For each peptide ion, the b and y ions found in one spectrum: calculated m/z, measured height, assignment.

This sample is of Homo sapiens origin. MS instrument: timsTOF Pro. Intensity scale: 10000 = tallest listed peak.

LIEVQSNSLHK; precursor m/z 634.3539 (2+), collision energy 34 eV
284.172|5801 "y2"
356.218|9668 "b3"
397.256|7866 "y3"
455.286|7935 "b4"
484.288|2600 "y4"
598.331|4800 "y5"
685.363|8267 "y6"
813.421|10000 "y7"
912.490|8335 "y8"
1041.532|9731 "y9"
1154.616|5669 "y10"

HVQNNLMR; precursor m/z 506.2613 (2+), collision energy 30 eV
237.135|9302 "b2"
419.243|7598 "y3"
533.286|5581 "y4"
593.279|5659 "b5"
706.363|3799 "b6"
775.388|9146 "y6"
874.456|10000 "y7"

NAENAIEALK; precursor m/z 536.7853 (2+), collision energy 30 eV
260.197|5107 "y2"
315.130|4255 "b3"
331.234|5034 "y3"
429.173|4434 "b4"
460.277|5000 "y4"
500.210|4609 "b5"
573.361|7944 "y5"
613.294|2092 "b6"
644.398|5459 "y6"
758.441|10000 "y7"
887.483|9434 "y8"
958.520|2057 "y9"

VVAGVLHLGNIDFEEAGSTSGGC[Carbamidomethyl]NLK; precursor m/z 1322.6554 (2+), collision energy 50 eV
534.270|7568 "y4"
648.313|6621 "y6"
846.520|10000 "b9"
980.447|7026 "y10"
1051.484|7974 "y11"
1335.742|6621 "b13"
1456.637|7163 "y14"
1571.664|9189 "y15"

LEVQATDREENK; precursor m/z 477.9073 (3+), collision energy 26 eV
243.134|2045 "b2"
261.156|2396 "y2"
390.198|5142 "y3"
395.688|3611 "y6++"
481.731|3386 "y8++"
545.760|4153 "y9++"
595.294|10000 "y10++"
659.815|4216 "y11++"
675.342|2588 "y5"
790.369|3164 "y6"
891.417|2651 "y7"
962.454|2268 "y8"
1090.512|4536 "y9"

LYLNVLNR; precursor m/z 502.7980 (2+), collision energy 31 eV
277.155|775 "b2"
289.162|1066 "y2"
390.239|1021 "b3"
402.246|2124 "y3"
501.314|2434 "y4"
603.350|920 "b5"
615.357|10000 "y5"
728.441|2781 "y6"
891.505|1832 "y7"

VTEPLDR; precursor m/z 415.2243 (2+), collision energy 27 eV
201.123|1718 "b2"
290.146|2915 "y2"
403.230|2496 "y3"
500.283|10000 "y4"
629.325|7632 "y5"
730.373|7935 "y6"

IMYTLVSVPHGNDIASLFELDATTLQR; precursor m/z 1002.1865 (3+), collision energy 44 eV
416.262|5596 "y3"
618.357|5073 "y5"
622.327|2537 "b5"
689.394|6416 "y6"
804.421|7837 "y7"
917.505|6494 "y8"
1142.582|7241 "y21++"
1192.116|5820 "y22++"
1193.616|10000 "y10"
1194.101|4626 "b22++"
1393.732|6343 "y12"